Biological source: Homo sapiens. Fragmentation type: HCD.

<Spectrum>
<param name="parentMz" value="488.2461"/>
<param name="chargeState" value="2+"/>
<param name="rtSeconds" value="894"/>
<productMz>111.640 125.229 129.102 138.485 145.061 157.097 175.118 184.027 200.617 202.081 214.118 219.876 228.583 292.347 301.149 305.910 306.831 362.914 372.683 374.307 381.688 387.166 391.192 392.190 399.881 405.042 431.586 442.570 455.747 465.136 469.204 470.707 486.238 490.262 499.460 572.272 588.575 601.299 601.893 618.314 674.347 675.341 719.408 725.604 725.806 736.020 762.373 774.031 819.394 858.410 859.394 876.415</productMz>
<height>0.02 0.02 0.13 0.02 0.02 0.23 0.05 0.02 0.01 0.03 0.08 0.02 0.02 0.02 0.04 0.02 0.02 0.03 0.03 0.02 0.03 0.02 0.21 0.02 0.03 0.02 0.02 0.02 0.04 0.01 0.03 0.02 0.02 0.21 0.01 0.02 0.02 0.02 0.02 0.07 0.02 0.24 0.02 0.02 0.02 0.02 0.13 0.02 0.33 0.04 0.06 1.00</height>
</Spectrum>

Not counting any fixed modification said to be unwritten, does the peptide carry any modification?
No, none to report.

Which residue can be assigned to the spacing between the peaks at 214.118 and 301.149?
For a gap of 87.031, the match is serine (S), with residue mass 87.032.

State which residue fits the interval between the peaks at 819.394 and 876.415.
The separation is 57.021, consistent with glycine (G) at residue mass 57.021.

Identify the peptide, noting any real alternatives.
#1 VGGSGQVSER (confident)

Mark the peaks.
175.12 = y1, 391.19 = y3, 490.26 = y4, 618.31 = y5, 675.34 = y6, 762.37 = y7, 381.69 = y7++, 819.39 = y8, 876.42 = y9, 157.10 = b2, 214.12 = b3, 301.15 = b4, 601.30 = y5-NH3, 372.68 = y7-H2O++, 858.41 = y9-H2O, 859.39 = y9-NH3, 469.20 = b6-NH3, 129.10 = a2, 145.06 = int(GS), 202.08 = int(GGS)